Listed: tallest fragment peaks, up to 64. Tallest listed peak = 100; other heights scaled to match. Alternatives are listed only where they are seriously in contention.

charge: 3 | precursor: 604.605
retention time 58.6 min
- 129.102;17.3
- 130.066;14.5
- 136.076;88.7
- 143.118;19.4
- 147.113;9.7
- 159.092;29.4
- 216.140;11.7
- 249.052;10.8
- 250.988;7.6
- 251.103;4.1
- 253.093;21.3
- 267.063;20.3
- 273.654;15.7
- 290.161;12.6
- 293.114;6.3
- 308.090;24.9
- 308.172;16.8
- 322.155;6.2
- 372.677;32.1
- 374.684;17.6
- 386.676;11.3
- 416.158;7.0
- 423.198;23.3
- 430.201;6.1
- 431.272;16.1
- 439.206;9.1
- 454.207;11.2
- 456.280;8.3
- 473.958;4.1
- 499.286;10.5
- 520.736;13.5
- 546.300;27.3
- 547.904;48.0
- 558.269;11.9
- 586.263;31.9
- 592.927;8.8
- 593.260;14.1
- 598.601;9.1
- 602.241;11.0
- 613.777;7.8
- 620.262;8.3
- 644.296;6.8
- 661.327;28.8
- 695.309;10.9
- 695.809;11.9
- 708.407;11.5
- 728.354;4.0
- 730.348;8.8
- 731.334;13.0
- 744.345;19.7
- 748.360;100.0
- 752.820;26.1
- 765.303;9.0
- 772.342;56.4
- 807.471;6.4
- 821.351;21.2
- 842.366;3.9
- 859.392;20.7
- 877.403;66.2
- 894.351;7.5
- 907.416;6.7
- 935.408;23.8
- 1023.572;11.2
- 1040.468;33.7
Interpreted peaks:
* 147.113 = y1
* 431.272 = y3
* 216.140 = y3^2
* 546.300 = y4
* 273.654 = y4^2
* 661.327 = y5
* 748.360 = y6
* 374.684 = y6^2
* 877.403 = y7
* 439.206 = y7^2
* 1040.468 = y8
* 520.736 = y8^2
* 613.777 = y9^2
* 695.309 = y10^2
* 752.820 = y11^2
* 821.351 = y12^2
* 547.904 = y12^3
* 308.172 = b3
* 423.198 = b4
* 586.263 = b5
* 772.342 = b6
* 386.676 = b6^2
* 935.408 = b7
* 129.102 = y1-H2O
* 644.296 = y5-NH3
* 730.348 = y6-H2O
* 731.334 = y6-NH3
* 859.392 = y7-H2O
* 430.201 = y7-H2O^2
* 290.161 = b3-H2O
* 143.118 = a2
* 558.269 = a5
* 744.345 = a6
* 907.416 = a7
* 598.601 = parent-H2O^3
* 253.093 = internal HD
* 293.114 = internal YE
* 416.158 = internal HDY
* 602.241 = internal HDYW
* 136.076 = Y immonium
* 159.092 = W immonium
* 695.809 = y10^2 iso1
Candidate: GLHDYWYESDDRQK
Probability: 99%
PTMs: none | Bond coverage: 11 of 13 | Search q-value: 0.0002 | Observed mass: 1810.793 Da | Order taken from the database: G1-L2, R12-Q13

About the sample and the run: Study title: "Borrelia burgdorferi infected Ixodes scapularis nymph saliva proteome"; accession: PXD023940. Conditions of this sample: organism: Ixodes scapularis; material: saliva. Peptides were generated by digestion with trypsin. These spectra were measured on Q Exactive.